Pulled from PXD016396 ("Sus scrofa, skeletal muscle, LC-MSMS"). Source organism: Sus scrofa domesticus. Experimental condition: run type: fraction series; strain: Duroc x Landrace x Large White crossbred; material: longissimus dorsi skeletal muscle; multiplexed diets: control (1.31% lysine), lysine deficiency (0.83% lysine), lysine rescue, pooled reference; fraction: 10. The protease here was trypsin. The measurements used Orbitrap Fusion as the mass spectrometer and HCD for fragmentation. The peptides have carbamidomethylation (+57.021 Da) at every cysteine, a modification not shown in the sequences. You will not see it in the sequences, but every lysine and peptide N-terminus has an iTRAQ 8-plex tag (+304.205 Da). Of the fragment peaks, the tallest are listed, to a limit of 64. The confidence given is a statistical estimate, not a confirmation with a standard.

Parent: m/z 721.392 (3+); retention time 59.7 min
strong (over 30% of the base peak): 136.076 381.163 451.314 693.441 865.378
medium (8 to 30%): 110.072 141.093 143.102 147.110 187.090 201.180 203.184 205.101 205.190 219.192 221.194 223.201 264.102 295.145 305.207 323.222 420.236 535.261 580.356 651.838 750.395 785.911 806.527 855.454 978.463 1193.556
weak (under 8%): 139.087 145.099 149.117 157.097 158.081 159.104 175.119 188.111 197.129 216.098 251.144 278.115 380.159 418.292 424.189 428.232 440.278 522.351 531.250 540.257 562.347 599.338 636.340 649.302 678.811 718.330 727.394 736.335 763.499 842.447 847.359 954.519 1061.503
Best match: DDGGSEITNYILEK
How sure: 45%
Other possibilities: DDGGSEITNYIIEK, probability 45%
The sequence fits with Ile and with Leu.
Annotated peaks for the first candidate: 451.314 (y1) | 865.378 (b6) | 136.076 (Imm-Y) | 693.441 (y3) | 580.356 (y2) | 420.236 (b1) | 535.261 (b2) | 1193.556 (b9) | 978.463 (b7) | 806.527 (y4) | 736.335 (b5) | 1061.503 (b8-H2O) | 562.347 (y2-H2O) | 649.302 (b4) | 847.359 (b6-H2O) | 718.330 (b5-H2O)